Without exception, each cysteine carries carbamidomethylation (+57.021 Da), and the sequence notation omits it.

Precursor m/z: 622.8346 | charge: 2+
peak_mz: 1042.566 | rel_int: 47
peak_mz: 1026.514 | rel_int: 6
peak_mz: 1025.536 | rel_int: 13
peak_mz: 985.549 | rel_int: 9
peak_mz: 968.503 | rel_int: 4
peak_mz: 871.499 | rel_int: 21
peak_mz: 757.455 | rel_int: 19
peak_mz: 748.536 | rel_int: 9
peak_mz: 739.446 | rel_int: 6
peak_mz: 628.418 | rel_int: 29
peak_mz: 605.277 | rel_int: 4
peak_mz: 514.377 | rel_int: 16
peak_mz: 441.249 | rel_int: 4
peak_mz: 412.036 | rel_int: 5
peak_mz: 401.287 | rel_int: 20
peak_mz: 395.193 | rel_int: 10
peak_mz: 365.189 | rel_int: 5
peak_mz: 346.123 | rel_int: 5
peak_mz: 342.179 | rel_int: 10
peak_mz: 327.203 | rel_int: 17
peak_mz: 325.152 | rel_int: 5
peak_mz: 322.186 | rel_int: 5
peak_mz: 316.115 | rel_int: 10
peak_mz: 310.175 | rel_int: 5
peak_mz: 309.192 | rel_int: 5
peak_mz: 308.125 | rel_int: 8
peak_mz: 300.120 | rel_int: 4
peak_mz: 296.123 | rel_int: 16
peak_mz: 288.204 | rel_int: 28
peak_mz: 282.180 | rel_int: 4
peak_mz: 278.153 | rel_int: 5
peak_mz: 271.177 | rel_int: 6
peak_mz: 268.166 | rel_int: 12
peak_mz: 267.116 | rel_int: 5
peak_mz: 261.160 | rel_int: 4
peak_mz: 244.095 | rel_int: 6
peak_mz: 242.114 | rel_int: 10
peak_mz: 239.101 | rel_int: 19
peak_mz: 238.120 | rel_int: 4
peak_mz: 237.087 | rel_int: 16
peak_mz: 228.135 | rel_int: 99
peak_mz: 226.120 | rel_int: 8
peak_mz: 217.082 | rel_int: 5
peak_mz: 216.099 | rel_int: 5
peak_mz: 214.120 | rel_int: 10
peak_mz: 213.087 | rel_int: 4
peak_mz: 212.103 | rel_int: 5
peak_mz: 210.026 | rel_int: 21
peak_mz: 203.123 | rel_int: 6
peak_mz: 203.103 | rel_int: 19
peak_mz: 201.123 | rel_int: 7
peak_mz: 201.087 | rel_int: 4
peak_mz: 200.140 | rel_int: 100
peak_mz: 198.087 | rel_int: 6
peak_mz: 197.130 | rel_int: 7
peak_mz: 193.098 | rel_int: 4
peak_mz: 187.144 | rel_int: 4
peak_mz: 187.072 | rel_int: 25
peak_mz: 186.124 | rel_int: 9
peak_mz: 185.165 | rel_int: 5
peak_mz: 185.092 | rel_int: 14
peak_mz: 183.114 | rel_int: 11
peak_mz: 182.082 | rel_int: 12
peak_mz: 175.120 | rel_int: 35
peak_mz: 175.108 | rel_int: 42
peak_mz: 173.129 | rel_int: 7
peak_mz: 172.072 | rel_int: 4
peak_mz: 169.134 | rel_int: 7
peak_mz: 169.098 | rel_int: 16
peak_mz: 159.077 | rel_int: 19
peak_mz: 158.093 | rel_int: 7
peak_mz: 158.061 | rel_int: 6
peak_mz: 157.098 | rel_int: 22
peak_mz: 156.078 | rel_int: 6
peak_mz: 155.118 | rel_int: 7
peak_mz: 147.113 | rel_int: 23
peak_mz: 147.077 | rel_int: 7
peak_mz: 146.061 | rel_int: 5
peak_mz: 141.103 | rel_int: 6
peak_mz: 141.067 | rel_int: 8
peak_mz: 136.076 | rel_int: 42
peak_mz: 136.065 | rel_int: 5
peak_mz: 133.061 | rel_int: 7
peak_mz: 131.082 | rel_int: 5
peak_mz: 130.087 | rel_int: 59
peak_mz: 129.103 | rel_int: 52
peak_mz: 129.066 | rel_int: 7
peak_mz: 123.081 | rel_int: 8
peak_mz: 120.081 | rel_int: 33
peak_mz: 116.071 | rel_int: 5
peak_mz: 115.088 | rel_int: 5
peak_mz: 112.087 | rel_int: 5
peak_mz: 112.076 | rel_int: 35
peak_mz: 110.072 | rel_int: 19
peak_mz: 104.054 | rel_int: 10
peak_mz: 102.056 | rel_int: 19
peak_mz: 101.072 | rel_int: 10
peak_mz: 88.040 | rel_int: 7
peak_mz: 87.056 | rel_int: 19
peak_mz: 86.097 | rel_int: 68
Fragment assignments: 175.120 [y1 +R]; 288.204 [y2 +L]; 401.287 [y3 +L]; 514.377 [y4 +L]; 628.418 [y5 +N]; 757.455 [y6 +E]; 871.499 [y7 +N]; 985.549 [y8 +N]; 1042.566 [y9 +G]; 203.103 [b2 +TT]; 158.093 [y1-17]; 271.177 [y2-17]; 739.446 [y6-18]; 968.503 [y8-17]; 1025.536 [y9-17]; 185.092 [b2-18]; 242.114 [b3-18]; 175.108 [a2]; 86.097 [imm L/I]; 87.056 [imm N]; 102.056 [imm E]; 112.087 [imm R-17]
Best candidate: TTGNNENLLLR (almost certain, 99%)
Modifications: none; Formula: C51H89N17O19; Calculated monoisotopic mass: 1243.6521 Da; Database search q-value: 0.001; Protein match: Rhoptry neck protein 3 (PF3D7_1252100, Q8I4R5); Location: 1295-1305; Taxon: Plasmodium falciparum

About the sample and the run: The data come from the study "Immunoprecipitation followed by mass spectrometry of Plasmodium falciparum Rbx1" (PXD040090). Biological source: Plasmodium falciparum 3D7. The sample: genotype: episomal PfRbx1-myc expression; treatment: Myc-Trap immunoprecipitation; extract: anti-Myc immunoprecipitate eluate. The sample was digested using trypsin. Instrument: Q Exactive HF (fragmentation by HCD).